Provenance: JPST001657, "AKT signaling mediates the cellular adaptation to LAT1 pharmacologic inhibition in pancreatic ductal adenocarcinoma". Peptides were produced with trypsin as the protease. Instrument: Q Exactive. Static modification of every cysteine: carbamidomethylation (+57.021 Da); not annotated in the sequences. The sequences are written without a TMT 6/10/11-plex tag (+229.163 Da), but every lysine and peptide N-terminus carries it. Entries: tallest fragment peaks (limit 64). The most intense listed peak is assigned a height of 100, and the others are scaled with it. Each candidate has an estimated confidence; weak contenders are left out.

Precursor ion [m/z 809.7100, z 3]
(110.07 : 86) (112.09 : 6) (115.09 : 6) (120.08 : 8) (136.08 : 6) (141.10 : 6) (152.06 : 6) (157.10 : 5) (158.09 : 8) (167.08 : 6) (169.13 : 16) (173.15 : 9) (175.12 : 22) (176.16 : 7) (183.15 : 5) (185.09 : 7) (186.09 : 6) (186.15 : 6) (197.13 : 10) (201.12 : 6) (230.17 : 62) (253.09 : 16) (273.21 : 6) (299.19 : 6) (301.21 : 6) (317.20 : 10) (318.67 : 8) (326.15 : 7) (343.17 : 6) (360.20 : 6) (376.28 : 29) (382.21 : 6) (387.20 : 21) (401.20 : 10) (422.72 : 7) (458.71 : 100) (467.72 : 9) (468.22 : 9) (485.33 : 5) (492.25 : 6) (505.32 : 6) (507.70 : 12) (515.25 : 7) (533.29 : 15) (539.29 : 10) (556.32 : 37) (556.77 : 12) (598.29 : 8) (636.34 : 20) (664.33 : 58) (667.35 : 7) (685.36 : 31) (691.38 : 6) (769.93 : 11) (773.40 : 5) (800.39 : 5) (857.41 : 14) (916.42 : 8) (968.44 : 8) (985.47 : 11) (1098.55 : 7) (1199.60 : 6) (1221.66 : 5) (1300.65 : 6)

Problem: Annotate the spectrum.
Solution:
mz,ion
175.12,y1+ +R
360.20,y3+ +GQ
556.32,y5+ +PV
685.36,y6+ +E
800.39,y7+ +D
857.41,y8+ +G
985.47,y9+ +Q
1098.55,y10+ +I
1199.60,y11+ +T
1300.65,y12+ +T
317.20,b1+ +S
507.70,b6++
158.09,y1-NH3+
343.17,y3-NH3+
539.29,y5-NH3+
667.35,y6-H2O+
968.44,y9-NH3+
533.29,b3-H3PO4+
664.33,b4-H3PO4+
401.20,b5-H3PO4++
916.42,b6-H3PO4+
458.71,b6-H3PO4++
515.25,b7-H3PO4++
157.10,int(VG)
169.13,int(PV-CO)
186.09,int(QG)
197.13,int(PV)
253.09,int(HD)
382.21,int(PVGQ)
110.07,immonium H
112.09,immonium R-NH3
120.08,immonium F
230.17,whole tag

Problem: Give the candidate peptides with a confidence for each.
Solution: SFS(ph)MHDLTTIQGDEPVGQR (probable, 90%) / S(ph)FSMHDLTTIQGDEPVGQR (unlikely, 10%)

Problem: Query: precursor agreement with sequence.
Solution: Error -2.4 ppm vs. calculated m/z 809.7120.